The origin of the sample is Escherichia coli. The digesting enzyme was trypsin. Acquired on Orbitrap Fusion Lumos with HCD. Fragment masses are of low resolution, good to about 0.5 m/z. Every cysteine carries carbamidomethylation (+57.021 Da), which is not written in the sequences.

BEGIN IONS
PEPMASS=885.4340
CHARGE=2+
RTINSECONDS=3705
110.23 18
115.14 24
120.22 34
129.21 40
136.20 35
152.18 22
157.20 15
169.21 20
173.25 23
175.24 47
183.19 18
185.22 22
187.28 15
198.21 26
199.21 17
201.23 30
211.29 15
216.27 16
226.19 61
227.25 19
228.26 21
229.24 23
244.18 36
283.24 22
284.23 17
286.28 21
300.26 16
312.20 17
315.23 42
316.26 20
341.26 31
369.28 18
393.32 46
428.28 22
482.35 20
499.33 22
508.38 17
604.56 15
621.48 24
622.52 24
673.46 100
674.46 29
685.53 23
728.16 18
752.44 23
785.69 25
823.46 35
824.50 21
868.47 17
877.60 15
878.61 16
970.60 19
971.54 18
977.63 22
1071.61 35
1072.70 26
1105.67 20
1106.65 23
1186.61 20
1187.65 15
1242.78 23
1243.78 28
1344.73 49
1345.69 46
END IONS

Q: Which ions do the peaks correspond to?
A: 175.24 = y1 | 393.32 = y3 | 508.38 = y4 | 621.48 = y5 | 752.44 = y6 | 823.46 = y7 | 970.60 = y8 | 1071.61 = y9 | 1186.61 = y10 | 1344.73 = y12 | 785.69 = y14++ | 201.23 = b2 | 157.20 = y1-H2O | 183.19 = b2-H2O | 173.25 = a2 | 120.22 = imm F | 824.50 = y7 M+1 | 1072.70 = y9 M+1 | 1187.65 = y10 M+1 | 1345.69 = y12 M+1

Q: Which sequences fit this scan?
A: LSPQGTDTFAMLDAFR (confidence 99%)

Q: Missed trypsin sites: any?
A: The peptide contains none.

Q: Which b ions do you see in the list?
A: b2.